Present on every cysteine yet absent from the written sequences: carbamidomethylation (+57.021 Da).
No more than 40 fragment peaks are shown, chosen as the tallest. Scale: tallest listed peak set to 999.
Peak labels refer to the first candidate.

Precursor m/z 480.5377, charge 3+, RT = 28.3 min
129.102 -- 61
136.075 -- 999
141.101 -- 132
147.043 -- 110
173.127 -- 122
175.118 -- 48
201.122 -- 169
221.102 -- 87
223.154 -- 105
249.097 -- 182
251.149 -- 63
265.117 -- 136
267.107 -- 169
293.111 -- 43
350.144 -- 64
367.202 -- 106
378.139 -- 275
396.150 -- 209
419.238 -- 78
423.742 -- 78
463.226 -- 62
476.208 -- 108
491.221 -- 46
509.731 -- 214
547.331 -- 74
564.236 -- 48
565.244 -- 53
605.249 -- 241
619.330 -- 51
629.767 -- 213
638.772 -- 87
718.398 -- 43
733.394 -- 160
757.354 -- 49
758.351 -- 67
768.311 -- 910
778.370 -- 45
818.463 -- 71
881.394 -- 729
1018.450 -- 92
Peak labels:
| m/z | ion |
|---|---|
| 476.208 | y4 |
| 605.249 | y5 |
| 768.311 | y6 |
| 881.394 | y7 |
| 1018.450 | y8 |
| 509.731 | y8^2 |
| 638.772 | y10^2 |
| 293.111 | b2 |
| 565.244 | y9-18^2 |
| 629.767 | y10-18^2 |
| 265.117 | a2 |
| 223.154 | internal HL-28 |
| 249.097 | internal EH-18 |
| 251.149 | internal HL |
| 267.107 | internal EH |
| 378.139 | internal EEH-18 |
| 396.150 | internal EEH |
| 564.236 | internal YERD |
| 136.075 | imm(Y) |
Assignment: YEEHLYERDEG
Estimated confidence: secure
Modified residues: none; Mass error: -6.1 ppm; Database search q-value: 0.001; Peptide ends: one end was not made by the enzyme; Order not fixed by the main ion series: R8-G11

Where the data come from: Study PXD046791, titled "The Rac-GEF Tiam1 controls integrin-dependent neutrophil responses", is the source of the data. Source species: Mus musculus. Sample details: material: neutrophils; treatment: fMLP; bait GST-Rac1-G15A; extract: GST-Rac1-G15A pull-down, high-pH reversed-phase fractions. The peptides result from digestion with trypsin. Instrument: Orbitrap Fusion Lumos, HCD.